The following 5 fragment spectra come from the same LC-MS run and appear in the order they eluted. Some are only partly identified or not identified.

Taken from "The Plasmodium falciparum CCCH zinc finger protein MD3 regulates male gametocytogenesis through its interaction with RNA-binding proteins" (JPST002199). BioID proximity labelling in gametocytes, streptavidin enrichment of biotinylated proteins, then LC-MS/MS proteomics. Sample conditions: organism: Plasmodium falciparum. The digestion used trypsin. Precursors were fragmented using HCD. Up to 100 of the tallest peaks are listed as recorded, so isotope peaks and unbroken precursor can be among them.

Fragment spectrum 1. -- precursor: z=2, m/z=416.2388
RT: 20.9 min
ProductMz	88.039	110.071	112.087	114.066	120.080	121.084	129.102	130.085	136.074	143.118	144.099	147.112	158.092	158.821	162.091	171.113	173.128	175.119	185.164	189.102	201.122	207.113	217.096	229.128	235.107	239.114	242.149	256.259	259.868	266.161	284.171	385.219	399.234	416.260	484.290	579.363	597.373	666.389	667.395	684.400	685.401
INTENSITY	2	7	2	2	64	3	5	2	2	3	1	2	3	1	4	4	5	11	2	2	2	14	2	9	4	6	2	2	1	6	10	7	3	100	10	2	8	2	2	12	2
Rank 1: FSIVTHK, probability 98%
What each peak is:
120.08	imm(F)
207.11	a2
684.40	y6
284.17	y2
484.29	y4
597.37	y5
110.07	imm(H)
385.22	y3
239.11	int. TH
266.16	y2-H2O
173.13	int. SI-CO
129.10	y1-H2O
235.11	b2
121.08	imm(F) M+1
685.40	y6 M+1
201.12	int. SI
130.09	y1-NH3
147.11	y1
217.10	b2-H2O
666.39	y6-H2O
579.36	y5-H2O

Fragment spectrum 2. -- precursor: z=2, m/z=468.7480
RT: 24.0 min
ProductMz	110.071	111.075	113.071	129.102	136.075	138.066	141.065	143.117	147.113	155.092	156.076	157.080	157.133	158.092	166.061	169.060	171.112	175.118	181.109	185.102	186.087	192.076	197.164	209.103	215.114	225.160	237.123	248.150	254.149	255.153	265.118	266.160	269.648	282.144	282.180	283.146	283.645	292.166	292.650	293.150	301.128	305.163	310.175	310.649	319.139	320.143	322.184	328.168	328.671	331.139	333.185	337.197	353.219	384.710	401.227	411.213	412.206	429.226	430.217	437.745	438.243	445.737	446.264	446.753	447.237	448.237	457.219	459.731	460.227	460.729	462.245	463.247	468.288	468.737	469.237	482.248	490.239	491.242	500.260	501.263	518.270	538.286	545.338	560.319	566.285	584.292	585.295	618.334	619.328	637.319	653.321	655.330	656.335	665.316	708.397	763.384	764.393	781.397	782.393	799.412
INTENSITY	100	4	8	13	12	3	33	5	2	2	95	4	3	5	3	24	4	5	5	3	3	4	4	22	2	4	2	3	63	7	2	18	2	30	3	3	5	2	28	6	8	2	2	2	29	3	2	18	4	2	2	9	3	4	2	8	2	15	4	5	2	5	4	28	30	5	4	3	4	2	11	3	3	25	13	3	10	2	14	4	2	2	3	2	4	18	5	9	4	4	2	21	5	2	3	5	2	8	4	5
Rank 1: none found

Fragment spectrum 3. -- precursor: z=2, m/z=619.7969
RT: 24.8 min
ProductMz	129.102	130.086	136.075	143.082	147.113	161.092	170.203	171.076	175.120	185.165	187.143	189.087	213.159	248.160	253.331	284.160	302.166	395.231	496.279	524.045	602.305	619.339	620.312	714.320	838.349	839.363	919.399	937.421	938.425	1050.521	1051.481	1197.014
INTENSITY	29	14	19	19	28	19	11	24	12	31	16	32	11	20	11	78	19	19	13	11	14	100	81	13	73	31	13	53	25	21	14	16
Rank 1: none found

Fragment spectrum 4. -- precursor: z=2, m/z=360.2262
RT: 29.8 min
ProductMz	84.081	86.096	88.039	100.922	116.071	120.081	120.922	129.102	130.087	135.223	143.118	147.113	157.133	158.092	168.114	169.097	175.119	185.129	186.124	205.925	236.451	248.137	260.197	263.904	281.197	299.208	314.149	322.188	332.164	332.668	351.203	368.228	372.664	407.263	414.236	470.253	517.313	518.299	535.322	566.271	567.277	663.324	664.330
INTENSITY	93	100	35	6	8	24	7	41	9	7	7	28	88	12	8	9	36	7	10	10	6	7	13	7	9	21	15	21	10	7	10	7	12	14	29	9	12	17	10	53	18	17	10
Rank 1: unknown

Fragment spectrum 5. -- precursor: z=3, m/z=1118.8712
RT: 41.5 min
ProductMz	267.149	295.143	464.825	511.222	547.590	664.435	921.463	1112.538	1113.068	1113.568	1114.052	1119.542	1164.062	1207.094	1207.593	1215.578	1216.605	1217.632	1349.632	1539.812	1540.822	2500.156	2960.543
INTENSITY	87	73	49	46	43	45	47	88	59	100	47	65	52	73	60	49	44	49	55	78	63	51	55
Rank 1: none found